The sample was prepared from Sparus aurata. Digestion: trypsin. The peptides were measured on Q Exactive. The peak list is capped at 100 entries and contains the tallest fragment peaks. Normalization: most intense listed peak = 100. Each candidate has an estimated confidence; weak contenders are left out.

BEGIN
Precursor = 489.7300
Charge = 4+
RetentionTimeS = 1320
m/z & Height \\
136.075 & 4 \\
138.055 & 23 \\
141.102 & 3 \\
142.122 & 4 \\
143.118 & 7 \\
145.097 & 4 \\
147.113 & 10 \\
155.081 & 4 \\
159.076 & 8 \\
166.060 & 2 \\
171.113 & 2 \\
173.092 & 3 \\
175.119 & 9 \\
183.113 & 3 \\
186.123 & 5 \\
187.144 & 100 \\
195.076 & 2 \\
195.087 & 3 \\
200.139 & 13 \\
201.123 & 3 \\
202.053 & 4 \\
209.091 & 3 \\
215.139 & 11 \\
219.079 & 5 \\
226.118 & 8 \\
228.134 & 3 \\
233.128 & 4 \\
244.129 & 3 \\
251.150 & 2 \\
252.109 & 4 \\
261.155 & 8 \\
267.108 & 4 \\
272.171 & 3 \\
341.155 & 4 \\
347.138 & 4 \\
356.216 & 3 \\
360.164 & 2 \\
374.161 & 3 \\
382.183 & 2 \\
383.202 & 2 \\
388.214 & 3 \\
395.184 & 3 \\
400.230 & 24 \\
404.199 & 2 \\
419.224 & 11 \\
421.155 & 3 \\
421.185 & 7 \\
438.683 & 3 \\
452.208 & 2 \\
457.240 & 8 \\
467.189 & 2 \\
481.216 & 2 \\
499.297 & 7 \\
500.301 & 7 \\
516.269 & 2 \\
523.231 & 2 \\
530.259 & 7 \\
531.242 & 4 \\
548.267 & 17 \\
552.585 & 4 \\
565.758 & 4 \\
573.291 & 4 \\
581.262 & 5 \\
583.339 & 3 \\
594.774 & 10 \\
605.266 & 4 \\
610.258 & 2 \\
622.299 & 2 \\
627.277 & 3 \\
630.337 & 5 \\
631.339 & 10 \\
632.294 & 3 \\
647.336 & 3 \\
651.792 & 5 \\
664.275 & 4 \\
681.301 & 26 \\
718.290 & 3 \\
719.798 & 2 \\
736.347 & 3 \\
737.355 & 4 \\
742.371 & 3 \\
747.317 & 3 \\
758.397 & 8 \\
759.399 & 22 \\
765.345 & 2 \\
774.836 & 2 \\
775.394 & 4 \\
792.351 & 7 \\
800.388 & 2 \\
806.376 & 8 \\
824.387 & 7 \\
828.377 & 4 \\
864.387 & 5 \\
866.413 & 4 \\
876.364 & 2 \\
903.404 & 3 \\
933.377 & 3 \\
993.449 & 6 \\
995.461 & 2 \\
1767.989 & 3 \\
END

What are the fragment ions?
m/z 136.08: Y immonium
m/z 147.11: y1
m/z 187.14: a2
m/z 215.14: b2
m/z 244.13: y2-17
m/z 252.11: internal-GGH
m/z 261.16: y2
m/z 341.16: y5^2
m/z 421.16: internal-PYC(+57.02)
m/z 421.19: y3
m/z 467.19: internal-AEHE
m/z 581.26: y16^3
m/z 664.28: y5-17
m/z 681.30: y5
m/z 792.35: y14^2
m/z 806.38: b9-18
m/z 824.39: b9
m/z 866.41: y7
m/z 995.46: y8

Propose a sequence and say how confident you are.
TLSAGGHAEHEGKPYC(+57.02)NK 99%

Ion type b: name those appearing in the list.
b2 and b9.

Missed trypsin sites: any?
The peptide contains none.

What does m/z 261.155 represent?
The signal at m/z 261.155 is annotated y2: the last 2 residues (NK), charge 1+.